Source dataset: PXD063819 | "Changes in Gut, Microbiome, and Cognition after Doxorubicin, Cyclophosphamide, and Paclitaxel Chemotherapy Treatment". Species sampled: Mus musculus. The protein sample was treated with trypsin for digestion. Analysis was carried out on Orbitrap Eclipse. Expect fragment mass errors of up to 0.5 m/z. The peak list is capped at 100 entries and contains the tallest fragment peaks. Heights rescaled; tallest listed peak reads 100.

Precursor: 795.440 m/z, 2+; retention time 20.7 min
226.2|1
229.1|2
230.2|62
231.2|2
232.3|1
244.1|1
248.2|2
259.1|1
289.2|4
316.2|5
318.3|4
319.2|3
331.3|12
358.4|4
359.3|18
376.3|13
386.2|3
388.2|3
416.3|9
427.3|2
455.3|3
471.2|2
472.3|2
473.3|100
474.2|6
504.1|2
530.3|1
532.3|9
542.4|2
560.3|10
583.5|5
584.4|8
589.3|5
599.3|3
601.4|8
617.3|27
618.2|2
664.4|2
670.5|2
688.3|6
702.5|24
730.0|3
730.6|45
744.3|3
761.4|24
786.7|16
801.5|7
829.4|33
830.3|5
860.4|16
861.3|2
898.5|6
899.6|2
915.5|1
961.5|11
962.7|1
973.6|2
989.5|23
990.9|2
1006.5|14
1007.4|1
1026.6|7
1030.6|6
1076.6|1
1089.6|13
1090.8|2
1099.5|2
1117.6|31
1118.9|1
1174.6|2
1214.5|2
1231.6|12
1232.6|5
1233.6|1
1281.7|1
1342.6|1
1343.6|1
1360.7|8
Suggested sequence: [TMT6plex]-EGGSGIVC[Carbamidomethyl]QPK[TMT6plex] (almost certain, 99%)
PTMs: a TMT 6/10/11-plex tag on the N-terminus, carbamidomethylation on C8 and a TMT 6/10/11-plex tag on K11; Theoretical neutral mass: 1588.8649 Da; Bond coverage: 9 of 10; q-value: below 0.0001; Precursor neutral mass: 1588.865 Da; Residues whose order the peaks leave open: Q9-P10
Peak assignments:
376.3,y1
601.4,y3
761.4,y4
860.4,y5
1030.6,y7
1117.6,y8
1174.6,y9
1231.6,y10
416.3,b2
560.3,b4
617.3,b5
829.4,b7
989.5,b8
583.5,y3-18
584.4,y3-17
744.3,y4-17
599.3,b5-18
331.3,a1
388.2,a2
532.3,a4
589.3,a5
702.5,a6
801.5,a7
961.5,a8
1089.6,a9
359.3,b1 or y1-17
473.3,y2 or b3
786.7,prec-18^2+
618.2,b5 13C
830.3,b7 13C
861.3,y5 13C
1232.6,y10 13C